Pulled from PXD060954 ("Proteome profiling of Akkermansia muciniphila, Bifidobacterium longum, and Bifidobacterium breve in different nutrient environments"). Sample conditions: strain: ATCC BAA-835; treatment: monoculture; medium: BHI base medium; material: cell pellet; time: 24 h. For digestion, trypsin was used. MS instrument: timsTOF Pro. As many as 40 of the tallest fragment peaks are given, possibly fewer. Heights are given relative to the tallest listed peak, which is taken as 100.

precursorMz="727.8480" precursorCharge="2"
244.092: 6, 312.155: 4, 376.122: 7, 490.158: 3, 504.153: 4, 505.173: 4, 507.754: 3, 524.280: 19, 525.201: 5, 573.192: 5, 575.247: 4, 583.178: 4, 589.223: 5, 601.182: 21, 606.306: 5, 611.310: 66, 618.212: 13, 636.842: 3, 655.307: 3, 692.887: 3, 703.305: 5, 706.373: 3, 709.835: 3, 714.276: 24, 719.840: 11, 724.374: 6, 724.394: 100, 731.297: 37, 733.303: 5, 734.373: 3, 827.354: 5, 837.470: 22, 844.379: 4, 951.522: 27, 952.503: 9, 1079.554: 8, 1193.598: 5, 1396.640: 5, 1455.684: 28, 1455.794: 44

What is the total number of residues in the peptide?
Residues: 13.

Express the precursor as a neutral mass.
M = (m/z − 1.00728) × 2 = 1453.681 Da.

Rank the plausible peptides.
GADMENILSFTTR (firm, 99%)

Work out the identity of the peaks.
b3 at 244.09, int DMEN at 490.16, y4 at 524.28, b6-NH3 at 601.18, y10++ at 606.31, y5 at 611.31, b6 at 618.21, y11-NH3++ at 655.31, a7 at 703.31, y6-H2O at 706.37, b7-NH3 at 714.28, y6 at 724.39, b7 at 731.30, b8-NH3 at 827.35, y7 at 837.47, b8 at 844.38, y8 at 951.52, y10-H2O at 1193.60